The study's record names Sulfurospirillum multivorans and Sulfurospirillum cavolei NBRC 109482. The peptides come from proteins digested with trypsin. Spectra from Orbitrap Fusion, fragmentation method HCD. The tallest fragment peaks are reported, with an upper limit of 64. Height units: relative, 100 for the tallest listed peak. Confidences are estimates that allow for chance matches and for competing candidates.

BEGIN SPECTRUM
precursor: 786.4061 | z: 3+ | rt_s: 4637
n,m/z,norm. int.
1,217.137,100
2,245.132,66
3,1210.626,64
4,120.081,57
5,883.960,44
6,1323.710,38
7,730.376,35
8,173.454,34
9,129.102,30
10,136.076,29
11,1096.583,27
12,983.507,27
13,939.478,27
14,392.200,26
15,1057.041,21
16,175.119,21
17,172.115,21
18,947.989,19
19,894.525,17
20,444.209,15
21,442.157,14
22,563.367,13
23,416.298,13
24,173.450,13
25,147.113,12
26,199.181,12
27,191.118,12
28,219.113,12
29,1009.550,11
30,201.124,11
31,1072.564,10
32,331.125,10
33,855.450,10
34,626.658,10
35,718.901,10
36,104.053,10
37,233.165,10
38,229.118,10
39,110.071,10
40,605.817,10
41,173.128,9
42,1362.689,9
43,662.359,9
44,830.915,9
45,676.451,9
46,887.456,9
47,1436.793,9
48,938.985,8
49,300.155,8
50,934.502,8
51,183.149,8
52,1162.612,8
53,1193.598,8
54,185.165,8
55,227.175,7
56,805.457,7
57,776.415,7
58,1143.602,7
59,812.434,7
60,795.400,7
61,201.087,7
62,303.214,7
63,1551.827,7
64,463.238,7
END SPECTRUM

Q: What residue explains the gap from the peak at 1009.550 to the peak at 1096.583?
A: The spacing comes out at 87.033. That corresponds to serine (S), residue mass 87.032.

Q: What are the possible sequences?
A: {"MLFAQGSADIINSDSMLFLKR": "99%"}

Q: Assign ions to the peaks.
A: 217.137 -> a2; 245.132 -> b2; 1210.626 -> y10; 120.081 -> immonium F; 883.960 -> y16(2+); 1323.710 -> y11; 1096.583 -> y9; 983.507 -> y18(2+); 939.478 -> y17-NH3(2+); 392.200 -> b3; 1057.041 -> y19(2+); 175.119 -> y1; 947.989 -> y17(2+); 894.525 -> y7; 563.367 -> y4; 416.298 -> y3; 199.181 -> int. II-CO; 191.118 -> int. FA-CO; 219.113 -> int. FA; 1009.550 -> y8; 201.124 -> int. DI-CO; 331.125 -> int. GSAD; 855.450 -> y15(2+); 718.901 -> y12(2+); 104.053 -> immonium M; 229.118 -> int. DI; 605.817 -> y10(2+); 662.359 -> y11(2+); 676.451 -> y5; 1436.793 -> y12; 938.985 -> y17-H2O(2+); 300.155 -> int. ADI; 1193.598 -> y10-NH3; 227.175 -> int. II; 776.415 -> y13(2+); 303.214 -> y2; 1551.827 -> y13; 463.238 -> b4

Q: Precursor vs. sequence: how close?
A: m/z calculated: 786.4046. Resulting error: +1.9 ppm.

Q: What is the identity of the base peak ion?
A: That peak, m/z 217.137, is a2: the first 2 residues (ML), charge 1+, minus CO.